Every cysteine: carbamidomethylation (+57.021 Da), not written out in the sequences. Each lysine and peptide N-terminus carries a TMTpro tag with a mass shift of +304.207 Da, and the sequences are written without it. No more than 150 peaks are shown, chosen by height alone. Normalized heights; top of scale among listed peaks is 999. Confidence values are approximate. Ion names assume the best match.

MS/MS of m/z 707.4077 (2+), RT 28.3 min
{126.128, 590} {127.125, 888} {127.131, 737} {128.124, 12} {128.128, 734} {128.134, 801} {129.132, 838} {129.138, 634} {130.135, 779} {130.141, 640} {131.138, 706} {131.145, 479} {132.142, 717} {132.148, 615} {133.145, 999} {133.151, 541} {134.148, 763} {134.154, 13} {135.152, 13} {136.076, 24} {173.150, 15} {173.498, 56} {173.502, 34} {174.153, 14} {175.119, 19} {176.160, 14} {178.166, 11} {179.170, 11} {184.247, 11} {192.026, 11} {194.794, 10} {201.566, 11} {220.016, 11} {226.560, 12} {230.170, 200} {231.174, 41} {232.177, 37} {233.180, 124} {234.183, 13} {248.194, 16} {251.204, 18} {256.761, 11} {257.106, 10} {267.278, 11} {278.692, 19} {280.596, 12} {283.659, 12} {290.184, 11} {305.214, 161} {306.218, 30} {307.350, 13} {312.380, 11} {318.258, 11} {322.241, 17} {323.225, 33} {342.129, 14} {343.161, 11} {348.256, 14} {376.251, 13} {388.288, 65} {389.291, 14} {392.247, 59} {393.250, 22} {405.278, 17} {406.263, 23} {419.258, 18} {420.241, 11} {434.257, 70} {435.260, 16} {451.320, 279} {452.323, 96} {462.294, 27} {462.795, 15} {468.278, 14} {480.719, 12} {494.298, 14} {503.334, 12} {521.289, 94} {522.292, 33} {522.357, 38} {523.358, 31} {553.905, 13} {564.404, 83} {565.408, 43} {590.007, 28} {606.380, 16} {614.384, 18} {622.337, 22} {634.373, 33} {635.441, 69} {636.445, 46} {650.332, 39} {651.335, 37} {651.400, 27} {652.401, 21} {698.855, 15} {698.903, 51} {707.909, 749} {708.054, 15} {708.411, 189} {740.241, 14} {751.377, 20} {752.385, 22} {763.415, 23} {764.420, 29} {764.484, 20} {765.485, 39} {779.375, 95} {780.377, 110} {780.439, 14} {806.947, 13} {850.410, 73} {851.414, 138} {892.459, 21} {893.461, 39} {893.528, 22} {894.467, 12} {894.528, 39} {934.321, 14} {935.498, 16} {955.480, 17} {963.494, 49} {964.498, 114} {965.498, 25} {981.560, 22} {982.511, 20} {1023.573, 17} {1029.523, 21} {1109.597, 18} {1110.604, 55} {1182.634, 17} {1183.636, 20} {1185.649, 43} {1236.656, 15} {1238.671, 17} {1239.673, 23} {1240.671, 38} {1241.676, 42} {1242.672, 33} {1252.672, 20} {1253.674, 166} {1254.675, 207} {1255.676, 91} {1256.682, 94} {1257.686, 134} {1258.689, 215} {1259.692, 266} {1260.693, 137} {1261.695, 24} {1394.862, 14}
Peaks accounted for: 451.320 (y1), 564.404 (y2), 635.441 (y3), 764.484 (y4), 893.528 (y5), 392.247 (b1), 521.289 (b2), 650.332 (b3), 779.375 (b4), 850.410 (b5), 963.494 (b6), 622.337 (a3), 751.377 (a4), 935.498 (a6), 305.214 (cleaved tag), 126.128 (reporter), 127.125 (reporter), 127.131 (reporter), 128.124 (reporter), 128.128 (reporter), 128.134 (reporter), 129.132 (reporter), 129.138 (reporter), 130.135 (reporter), 130.141 (reporter), 131.138 (reporter), 131.145 (reporter), 132.142 (reporter), 132.148 (reporter), 133.145 (reporter), 133.151 (reporter), 134.148 (reporter), 134.154 (reporter), 135.152 (reporter), 306.218 (cleaved tag 13C), 393.250 (b1 13C), 452.323 (y1 13C), 522.292 (b2 13C), 565.408 (y2 13C), 636.445 (y3 13C)
Peptide matches:
#1 SEEEALK - very high, 98%
Modifications: only the fixed ones; Theoretical neutral mass: 1412.8008 Da; Error: +0.0 ppm; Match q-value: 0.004; Precursor neutral mass: 1412.801 Da

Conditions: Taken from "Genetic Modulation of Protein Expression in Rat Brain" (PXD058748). The sample under study is from Rattus norvegicus. The sample: material: whole brain. The proteins were cleaved with trypsin. Spectra were recorded on Orbitrap Fusion using HCD fragmentation.